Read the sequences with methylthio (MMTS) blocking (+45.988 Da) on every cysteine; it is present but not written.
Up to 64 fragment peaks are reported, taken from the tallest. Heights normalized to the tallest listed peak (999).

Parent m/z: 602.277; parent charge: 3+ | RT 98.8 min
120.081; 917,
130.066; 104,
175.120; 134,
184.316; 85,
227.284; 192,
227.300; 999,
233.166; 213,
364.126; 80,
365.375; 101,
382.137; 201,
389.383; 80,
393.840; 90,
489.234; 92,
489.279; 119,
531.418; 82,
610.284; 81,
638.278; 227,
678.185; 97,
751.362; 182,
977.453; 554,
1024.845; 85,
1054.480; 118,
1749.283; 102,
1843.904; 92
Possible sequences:
1) FLEDHWPELCSNIR (0.90)
Modifications: only the fixed ones
Matched intensity: 56%
Backbone bonds with an ion: 5 of 13
Assigned peaks: immonium F 120.081 | y1+ 175.120 | a2+ 233.166 | internal-EDH-H2O 364.126 | internal-EDH 382.137 | y8++ 489.234 | y4+ 489.279 | y5+ 638.278 | y6+ 751.362 | y8+ 977.453 | b8+ 1054.480

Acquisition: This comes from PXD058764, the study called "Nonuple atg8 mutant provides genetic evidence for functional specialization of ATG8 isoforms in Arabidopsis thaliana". Sample origin: Arabidopsis thaliana. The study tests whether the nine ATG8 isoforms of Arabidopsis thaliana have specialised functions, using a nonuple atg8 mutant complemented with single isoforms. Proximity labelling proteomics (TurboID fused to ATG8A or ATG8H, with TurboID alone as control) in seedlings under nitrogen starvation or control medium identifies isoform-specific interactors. Conditions of this sample: strain: Col-0; material: seedlings, 7-day-old; extract: streptavidin pull-down of biotinylated proteins, on-bead trypsin digest. enzyme=trypsin. Tandem mass spectra were obtained on Orbitrap Exploris 480 by means of HCD fragmentation.